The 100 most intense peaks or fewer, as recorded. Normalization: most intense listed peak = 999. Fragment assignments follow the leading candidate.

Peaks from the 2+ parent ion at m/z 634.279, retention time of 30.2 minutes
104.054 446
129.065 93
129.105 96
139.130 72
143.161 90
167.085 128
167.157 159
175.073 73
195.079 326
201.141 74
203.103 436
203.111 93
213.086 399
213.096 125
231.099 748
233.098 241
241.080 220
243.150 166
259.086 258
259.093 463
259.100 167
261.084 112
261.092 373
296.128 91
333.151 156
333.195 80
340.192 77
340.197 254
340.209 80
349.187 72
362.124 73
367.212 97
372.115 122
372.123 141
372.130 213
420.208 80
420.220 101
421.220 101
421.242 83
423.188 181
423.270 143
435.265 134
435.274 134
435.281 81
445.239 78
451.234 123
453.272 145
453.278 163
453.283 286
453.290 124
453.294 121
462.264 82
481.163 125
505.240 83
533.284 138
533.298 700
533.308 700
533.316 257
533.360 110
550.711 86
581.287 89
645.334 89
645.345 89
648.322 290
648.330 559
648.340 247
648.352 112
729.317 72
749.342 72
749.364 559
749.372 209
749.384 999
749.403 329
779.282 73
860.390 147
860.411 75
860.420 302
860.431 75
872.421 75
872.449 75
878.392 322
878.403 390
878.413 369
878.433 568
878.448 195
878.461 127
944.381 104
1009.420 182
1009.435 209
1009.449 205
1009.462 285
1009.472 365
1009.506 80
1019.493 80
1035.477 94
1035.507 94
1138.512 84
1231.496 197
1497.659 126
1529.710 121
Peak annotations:
  104.054 immonium M
  231.099 a2
  241.080 b2-H2O
  259.093 b2
  372.123 b3-H2O
  445.239 y4-NH3
  462.264 y4
  505.240 y9++
  533.308 y5
  648.330 y6
  749.384 y7
  860.411 y8-H2O
  878.413 y8
  944.381 b8-H2O
  1009.462 y9
  1138.512 y10
Interpretation: EEMETDARSSL (0.99)
Modified residues: none
Elemental formula: C49H82N14O23S
Share of listed intensity explained: 27%
Protein: Splicing factor 3B subunit 2 (SF3B2, Q13435)
Organism: Homo sapiens
Precursor neutral mass: 1266.543 Da

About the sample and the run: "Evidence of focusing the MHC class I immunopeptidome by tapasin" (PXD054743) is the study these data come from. Organism of origin: Homo sapiens. Recorded for this sample: strain: LCL 721.220; material: B-lymphoblast cell line; genotype: HLA-B*44:02 with tapasin; extract: MHC class I immunoaffinity purified peptides, acid eluted; fraction: 8. Sample preparation did not include digestion with a protease. Analysis was carried out on TripleTOF 5600.